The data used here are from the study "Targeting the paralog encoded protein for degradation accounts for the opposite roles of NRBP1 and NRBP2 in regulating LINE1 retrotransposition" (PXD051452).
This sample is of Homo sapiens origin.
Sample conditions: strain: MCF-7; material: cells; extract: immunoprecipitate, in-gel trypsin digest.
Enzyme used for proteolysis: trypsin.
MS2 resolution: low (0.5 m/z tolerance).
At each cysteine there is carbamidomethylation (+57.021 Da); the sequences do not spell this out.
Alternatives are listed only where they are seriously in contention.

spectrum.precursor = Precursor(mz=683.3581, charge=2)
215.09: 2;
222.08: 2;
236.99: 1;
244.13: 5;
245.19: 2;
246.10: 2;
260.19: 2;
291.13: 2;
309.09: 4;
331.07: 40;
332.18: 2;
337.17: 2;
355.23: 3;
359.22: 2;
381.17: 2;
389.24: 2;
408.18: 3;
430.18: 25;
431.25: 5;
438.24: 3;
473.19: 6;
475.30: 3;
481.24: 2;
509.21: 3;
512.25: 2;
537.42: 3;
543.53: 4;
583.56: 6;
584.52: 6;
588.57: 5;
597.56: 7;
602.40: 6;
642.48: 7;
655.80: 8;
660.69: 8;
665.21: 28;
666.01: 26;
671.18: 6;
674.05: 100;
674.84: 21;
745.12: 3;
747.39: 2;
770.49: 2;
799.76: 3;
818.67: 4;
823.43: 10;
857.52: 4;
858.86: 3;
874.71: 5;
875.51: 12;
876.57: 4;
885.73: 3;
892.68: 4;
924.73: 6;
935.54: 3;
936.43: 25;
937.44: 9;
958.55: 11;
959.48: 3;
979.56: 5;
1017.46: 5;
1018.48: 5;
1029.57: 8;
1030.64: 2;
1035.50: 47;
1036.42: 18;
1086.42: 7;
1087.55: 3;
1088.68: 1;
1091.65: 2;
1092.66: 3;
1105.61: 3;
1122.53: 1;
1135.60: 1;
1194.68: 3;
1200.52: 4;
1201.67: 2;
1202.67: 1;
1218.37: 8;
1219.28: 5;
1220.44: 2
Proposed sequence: [Delta:H(2)C(2)]-YM[Oxidation]ATSQVLVPSK (strong)
Mods: an acetaldehyde adduct on the N-terminus and oxidation on M2
Calculated monoisotopic mass: 1364.7010 Da
Backbone bonds with an ion: 8 of 11
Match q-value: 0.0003
Residues whose order the peaks leave open: Y1-M2, P10-K12
Annotation: {"674.05": "parent-H2O^2", "1035.50": "b9", "331.07": "y3", "936.43": "b8", "430.18": "y4", "1036.42": "b9 iso1", "958.55": "y9", "823.43": "b7", "937.44": "b8 iso1", "1029.57": "y10", "642.48": "y6", "1017.46": "b9-H2O", "431.25": "y4 iso1", "857.52": "y8", "309.09": "a2", "509.21": "b4", "408.18": "b3", "959.48": "y9 iso1", "770.49": "y7", "481.24": "a4", "337.17": "b2", "1030.64": "y10 iso1"}